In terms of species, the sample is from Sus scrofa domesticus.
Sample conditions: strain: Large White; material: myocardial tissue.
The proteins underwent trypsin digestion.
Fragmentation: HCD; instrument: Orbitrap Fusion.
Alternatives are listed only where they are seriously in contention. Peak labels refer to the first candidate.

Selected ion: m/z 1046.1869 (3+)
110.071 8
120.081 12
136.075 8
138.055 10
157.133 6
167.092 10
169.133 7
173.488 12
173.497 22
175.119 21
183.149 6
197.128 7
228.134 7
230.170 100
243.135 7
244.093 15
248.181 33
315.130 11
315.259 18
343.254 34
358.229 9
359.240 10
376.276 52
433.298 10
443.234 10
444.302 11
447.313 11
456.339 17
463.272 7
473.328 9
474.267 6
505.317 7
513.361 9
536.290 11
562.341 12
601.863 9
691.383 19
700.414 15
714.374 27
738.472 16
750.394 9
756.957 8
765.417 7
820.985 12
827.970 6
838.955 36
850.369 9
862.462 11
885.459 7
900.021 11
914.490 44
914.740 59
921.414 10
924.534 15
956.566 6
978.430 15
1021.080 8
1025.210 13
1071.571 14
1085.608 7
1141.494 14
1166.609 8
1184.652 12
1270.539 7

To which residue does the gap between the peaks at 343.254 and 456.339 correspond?
For a gap of 113.085, the match is leucine or isoleucine (L/I), with residue mass 113.084.

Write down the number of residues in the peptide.
The peptide has 28 residues.

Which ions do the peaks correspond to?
[(175.12, "y1"), (359.24, "y3"), (474.27, "y4"), (850.37, "y7"), (921.41, "y8"), (978.43, "y9"), (1141.49, "y10"), (1270.54, "y11"), (343.25, "b1"), (456.34, "b2"), (513.36, "b3"), (738.47, "b6"), (924.53, "b8"), (1071.57, "b9"), (1184.65, "b10"), (315.26, "a1"), (315.13, "int NEA"), (136.08, "imm(Y)"), (230.17, "whole tag")]

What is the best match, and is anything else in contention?
* [+229.1629]-IIGPGAGEM[+15.9949]INEAALALEYGASC[+57.0215]EDIAR, very strong, 99%